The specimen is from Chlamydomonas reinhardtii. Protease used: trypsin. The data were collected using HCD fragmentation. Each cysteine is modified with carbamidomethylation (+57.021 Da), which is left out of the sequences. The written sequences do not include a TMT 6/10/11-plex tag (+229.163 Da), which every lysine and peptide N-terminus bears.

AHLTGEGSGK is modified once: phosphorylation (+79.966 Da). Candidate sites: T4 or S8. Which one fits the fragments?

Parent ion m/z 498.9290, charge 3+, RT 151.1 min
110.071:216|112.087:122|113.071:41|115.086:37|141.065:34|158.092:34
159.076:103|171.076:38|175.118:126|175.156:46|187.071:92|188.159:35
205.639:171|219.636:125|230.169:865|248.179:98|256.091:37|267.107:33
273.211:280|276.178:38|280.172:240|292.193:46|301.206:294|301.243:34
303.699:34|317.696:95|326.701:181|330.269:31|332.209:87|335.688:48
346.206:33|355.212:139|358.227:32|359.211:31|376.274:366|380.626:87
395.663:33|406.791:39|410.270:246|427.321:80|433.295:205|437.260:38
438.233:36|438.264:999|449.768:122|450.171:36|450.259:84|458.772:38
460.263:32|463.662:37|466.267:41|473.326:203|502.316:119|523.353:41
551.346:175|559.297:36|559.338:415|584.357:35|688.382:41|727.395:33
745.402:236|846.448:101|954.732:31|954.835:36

Result: site S8, AHLTGEGS(ph)GK. Compatible with b4++ at 326.701 and b5++ at 355.212: S8. Not compatible: T4.

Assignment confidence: 0.99
Peak identities: 110.071 [imm. H] | 141.065 [int(TG-H2O)] | 159.076 [int(TG)] | 187.071 [int(GE)] | 219.636 [b2++] | 230.169 [tag ion] | 273.211 [a1] | 276.178 [b3++] | 280.172 [y4-H3PO4++] | 301.206 [b1] | 317.696 [b4-H2O++] | 326.701 [b4++] | 346.206 [b5-H2O++] | 355.212 [b5++] | 376.274 [y1] | 410.270 [a2] | 433.295 [y2] | 438.264 [b2] | 466.267 [prec-H3PO4+++] | 502.316 [y3-H3PO4] | 523.353 [a3] | 551.346 [b3] | 559.338 [y4-H3PO4] | 688.382 [y5-H3PO4] | 745.402 [y6-H3PO4] | 846.448 [y7-H3PO4]